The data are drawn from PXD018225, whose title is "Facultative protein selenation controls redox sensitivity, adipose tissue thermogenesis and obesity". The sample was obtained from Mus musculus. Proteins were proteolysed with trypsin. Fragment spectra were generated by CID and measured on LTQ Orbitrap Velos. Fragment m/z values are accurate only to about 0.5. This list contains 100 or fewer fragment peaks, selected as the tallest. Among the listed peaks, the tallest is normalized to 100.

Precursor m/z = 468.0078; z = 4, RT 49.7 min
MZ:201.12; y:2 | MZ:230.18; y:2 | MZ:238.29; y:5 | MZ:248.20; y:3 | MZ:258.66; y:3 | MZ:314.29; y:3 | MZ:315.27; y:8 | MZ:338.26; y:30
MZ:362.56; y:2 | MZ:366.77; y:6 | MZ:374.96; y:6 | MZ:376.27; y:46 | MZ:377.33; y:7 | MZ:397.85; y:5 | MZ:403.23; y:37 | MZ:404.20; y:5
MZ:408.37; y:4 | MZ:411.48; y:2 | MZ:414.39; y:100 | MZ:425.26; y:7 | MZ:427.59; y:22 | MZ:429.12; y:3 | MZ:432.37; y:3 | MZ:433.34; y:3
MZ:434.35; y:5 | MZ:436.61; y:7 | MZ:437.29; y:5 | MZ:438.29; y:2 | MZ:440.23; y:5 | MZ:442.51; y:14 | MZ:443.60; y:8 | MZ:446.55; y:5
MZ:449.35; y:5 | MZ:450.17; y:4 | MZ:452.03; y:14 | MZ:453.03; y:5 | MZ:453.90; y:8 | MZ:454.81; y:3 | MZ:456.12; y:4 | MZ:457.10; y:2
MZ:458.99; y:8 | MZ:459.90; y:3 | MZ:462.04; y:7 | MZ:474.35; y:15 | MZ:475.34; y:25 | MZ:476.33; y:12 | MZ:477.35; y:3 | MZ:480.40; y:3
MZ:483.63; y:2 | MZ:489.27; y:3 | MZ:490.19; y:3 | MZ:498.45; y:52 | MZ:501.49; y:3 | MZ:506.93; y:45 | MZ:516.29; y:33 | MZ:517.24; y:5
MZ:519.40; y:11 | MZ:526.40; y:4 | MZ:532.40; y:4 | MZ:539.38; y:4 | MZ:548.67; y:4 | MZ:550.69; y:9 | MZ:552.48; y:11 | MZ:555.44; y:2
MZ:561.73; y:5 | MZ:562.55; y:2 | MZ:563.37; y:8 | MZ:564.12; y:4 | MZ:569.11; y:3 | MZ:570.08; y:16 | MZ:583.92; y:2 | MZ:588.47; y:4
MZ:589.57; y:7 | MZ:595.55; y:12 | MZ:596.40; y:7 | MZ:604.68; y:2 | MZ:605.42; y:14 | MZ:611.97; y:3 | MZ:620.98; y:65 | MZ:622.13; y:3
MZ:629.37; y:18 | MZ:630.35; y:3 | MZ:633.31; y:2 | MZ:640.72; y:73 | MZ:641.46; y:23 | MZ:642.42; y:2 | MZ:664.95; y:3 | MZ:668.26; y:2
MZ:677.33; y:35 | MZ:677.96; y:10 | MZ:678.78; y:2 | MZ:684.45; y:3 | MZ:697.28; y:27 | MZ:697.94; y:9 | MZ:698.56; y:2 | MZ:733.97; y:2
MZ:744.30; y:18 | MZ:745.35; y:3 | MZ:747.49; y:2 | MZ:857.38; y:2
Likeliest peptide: [TMT6plex]-FLNRHDLDLIC[Nethylmaleimide]R, confident
PTMs: a TMT 6/10/11-plex tag on the N-terminus and N-ethylmaleimide on C11 | Elemental formula: C80[13C]4H134N23[15N]O22S | Precursor error: +4.9 ppm | Intensity explained: 43% | Bonds covered: 5 of 11 | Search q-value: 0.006 | Taxon: Mus musculus | Neutral mass: 1868.002 Da | Order not fixed by the main ion series: F1-D6, C11-R12
Identified fragments:
mz,ion
338.26,b6^3+
376.27,b7^3+
403.23,y2
404.20,y2 isotope
414.39,b8^3+
452.03,b9^3+
506.93,b6^2+
516.29,y3
517.24,y3 isotope
563.37,b7^2+
620.98,b8^2+
629.37,y4
630.35,y4 isotope
677.33,b9^2+
744.30,y5
745.35,y5 isotope
857.38,y6